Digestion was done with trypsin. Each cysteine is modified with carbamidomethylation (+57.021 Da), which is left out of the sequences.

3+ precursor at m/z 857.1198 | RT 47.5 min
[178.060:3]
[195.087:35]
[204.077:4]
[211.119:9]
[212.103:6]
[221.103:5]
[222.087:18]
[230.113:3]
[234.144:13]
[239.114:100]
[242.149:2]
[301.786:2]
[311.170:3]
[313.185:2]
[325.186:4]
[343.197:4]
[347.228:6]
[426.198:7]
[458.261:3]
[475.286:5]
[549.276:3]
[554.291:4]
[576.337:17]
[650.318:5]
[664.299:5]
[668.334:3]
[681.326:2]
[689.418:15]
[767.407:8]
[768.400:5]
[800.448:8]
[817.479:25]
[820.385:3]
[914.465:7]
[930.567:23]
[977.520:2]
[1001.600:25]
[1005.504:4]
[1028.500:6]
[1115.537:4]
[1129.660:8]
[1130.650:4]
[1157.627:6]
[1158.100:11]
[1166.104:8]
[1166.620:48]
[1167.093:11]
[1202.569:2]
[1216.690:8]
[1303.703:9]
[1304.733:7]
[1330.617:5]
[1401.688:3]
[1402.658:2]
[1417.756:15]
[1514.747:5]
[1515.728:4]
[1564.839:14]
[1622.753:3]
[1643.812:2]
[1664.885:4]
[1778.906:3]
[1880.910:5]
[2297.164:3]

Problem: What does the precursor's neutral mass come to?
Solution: 2568.338 Da, calculated as (m/z − 1.00728) × 3.

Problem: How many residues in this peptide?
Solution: 23 amino acid residues.

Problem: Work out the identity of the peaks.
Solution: 211.119 = a2, 212.103 = PN internal, 221.103 = b2-H2O, 230.113 = TQ internal, 234.144 = y2, 239.114 = b2, 242.149 = IQ internal, 311.170 = PNV internal, 313.185 = QAI internal, 343.197 = VDK internal, 347.228 = y3, 426.198 = PNVD internal, 458.261 = y4-NH3, 475.286 = y4, 549.276 = b5, 554.291 = PNVDK internal, 576.337 = y5, 664.299 = b6, 668.334 = b12-H2O 2+, 689.418 = y6, 800.448 = y7-NH3, 817.479 = y7, 820.385 = b15 2+, 930.567 = y8, 977.520 = a9, 1001.600 = y9, 1005.504 = b9, 1129.660 = y10, 1157.627 = y21-NH3 2+, 1166.104 = y21 2+, 1216.690 = y11, 1303.703 = y12, 1417.756 = y13, 1564.839 = y14, 1622.753 = b15-NH3, 1880.910 = b17

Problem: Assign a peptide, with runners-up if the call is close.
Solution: THPNVDKNVFNSSQAIQLTQISK (99%)

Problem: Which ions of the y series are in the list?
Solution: y2, y3, y4, y5, y6, y7, y8, y9, y10, y11, y12, y13, y14 and y21.

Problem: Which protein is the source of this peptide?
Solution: Coatomer subunit delta (SMACR_01924, A0A8S8ZHH7), residues 332 to 354.